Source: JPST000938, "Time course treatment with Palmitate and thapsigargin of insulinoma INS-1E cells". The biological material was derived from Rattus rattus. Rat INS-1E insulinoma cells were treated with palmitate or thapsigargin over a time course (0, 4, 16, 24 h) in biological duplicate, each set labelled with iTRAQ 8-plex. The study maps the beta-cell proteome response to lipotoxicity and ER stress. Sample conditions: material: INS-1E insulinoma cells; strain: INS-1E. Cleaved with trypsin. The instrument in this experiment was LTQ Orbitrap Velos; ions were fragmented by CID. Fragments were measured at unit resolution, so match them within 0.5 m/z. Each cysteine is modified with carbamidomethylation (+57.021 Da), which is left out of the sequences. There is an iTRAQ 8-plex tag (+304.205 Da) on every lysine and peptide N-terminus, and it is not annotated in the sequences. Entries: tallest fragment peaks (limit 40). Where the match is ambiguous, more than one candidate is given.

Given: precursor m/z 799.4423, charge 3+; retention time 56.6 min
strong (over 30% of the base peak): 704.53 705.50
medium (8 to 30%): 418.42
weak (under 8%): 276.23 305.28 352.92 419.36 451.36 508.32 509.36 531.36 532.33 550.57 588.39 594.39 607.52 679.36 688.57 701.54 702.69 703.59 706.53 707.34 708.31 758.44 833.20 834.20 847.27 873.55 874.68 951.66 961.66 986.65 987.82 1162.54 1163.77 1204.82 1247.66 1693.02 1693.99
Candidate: ILGLGDLGCN[+0.9840]GM[+15.9949]GIPVGK [strong]
Mass error: -0.6 ppm; Intensity explained: 82%; Backbone bonds with an ion: 10 of 17; Neutral mass: 2395.305 Da
Peak identities: {"y1": 451.36, "y2": 508.32, "y4": 704.53, "b1": 418.42, "b2": 531.36, "b3": 588.39, "b4": 701.54, "b5": 758.44, "b6": 873.55, "b7": 986.65, "b14++": 847.27, "b11-H2O++": 679.36, "b1 isotope": 419.36, "y2 isotope": 509.36, "b2 isotope": 532.33, "b4 isotope": 702.69, "y4 isotope": 705.50, "b7 isotope": 987.82}